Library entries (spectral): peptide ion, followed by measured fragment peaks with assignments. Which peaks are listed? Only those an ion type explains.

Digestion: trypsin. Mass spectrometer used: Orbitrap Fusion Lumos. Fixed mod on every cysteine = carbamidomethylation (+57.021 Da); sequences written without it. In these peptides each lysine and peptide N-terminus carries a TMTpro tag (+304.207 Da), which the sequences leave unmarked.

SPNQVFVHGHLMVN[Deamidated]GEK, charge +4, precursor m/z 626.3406
212.1024	11	internal PN
281.6797	11	y2-18^2
305.2140	10	cleaved tag
384.2023	7	internal FVH
392.2462	84	b1
451.3200	55	y1
469.9196	18	b10^3
580.3620	17	y2
603.3411	45	b3
607.3361	15	b8^2
635.8467	30	b9^2
637.3835	56	y3
695.8618	15	b10-17^2
704.3752	94	b10^2
713.8746	14	y10^2
731.4004	48	b4
752.4099	100	y4
760.9171	32	b11^2
826.4370	11	b12^2
830.4667	17	b5
836.9421	18	y12^2
851.4787	25	y5
977.5368	12	b6
982.5171	11	y6
1076.6042	18	b7
Assignment confidence: 99%

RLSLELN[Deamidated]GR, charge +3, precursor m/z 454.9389
175.1187	16	y1
215.1136	7	y2-17
231.1617	6	b1^2
232.1399	100	y2
305.2144	7	cleaved tag
329.1559	6	y3-18
330.1401	10	y3-17
347.1668	26	y3
452.2827	30	b5^2
460.2506	22	y4
508.8254	7	b6^2
557.3751	8	b2-17
566.3380	38	b7^2
589.2928	14	y5
594.8467	6	b8^2
644.4046	17	b3-17
702.3790	7	y6
789.4080	12	y7
902.4921	14	y8
Assignment confidence: 99%

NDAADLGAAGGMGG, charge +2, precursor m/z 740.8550
161.0744	4	internal GM-28
189.0691	5	internal GM
246.0902	3	y3-18
264.1005	6	y3
286.1393	4	internal DLG
303.1122	4	y4-18
378.1443	3	y5
419.2560	4	b1
534.2851	19	b2
605.3214	17	b3
676.3579	18	b4
791.3858	100	b5
904.4694	14	b6
961.4891	23	b7
1004.5302	4	a8
1032.5322	12	b8
1103.5646	5	b9
1217.6035	4	b11
Assignment confidence: 99%

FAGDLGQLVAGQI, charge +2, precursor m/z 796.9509
171.1124	5	internal LG
186.0868	29	internal GQ
242.1496	12	y2-18
243.1328	23	y2-17
257.1237	14	internal AGQ
260.1593	5	y2
299.1702	4	y3-18
300.1547	8	y3-17
452.2836	13	b1
523.3178	11	b2
580.3415	5	b3
695.3674	100	b4
808.4515	34	b5
865.4719	25	b6
965.5371	10	a7
993.5303	63	b7
994.5344	75	b7 M+1
1078.6127	4	a8
1079.6227	5	a8 M+1
1106.6128	16	b8
1205.6844	6	b9
Assignment confidence: 99%